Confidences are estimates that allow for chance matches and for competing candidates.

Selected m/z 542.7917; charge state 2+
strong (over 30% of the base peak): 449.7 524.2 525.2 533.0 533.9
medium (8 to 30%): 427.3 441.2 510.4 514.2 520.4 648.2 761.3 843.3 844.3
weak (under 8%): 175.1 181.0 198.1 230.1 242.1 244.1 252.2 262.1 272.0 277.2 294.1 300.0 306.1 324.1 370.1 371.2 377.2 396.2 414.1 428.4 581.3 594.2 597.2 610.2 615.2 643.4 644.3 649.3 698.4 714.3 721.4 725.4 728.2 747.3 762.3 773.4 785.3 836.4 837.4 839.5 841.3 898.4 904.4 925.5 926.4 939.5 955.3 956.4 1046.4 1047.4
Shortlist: {"SVHIC(+57.02)HVAR(+6.02)": "98%"}
PTMs: carbamidomethylation on C5 and a heavy SILAC label on R9
Calculated monoisotopic mass: 1083.5703 Da
Explained intensity: 35%
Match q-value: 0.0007
From protein: Multifunctional protein CAD (CAD, P27708)
Position in protein: 1609-1617
Taxon: Homo sapiens
Residues whose order the peaks leave open: S1-V2, H6-V7
Labelled peaks: y1 = 181.0, y2 = 252.2, y5 = 648.2, y6 = 761.3, y7 = 898.4, y7^2 = 449.7, b3 = 324.1, b5 = 597.2, b8 = 904.4, b3-H2O = 306.1, prec-H2O^2 = 533.9, y5+i = 649.3, y6+i = 762.3

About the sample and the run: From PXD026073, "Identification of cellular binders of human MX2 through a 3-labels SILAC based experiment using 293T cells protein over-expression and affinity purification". The sample under study is from Homo sapiens. Sample conditions: strain: 293T; material: cell lysate; extract: streptavidin affinity purification. The peptides come from proteins digested with trypsin. Mass spectrometer: LTQ Orbitrap Velos. Fragment masses are of low resolution, good to about 0.5 m/z.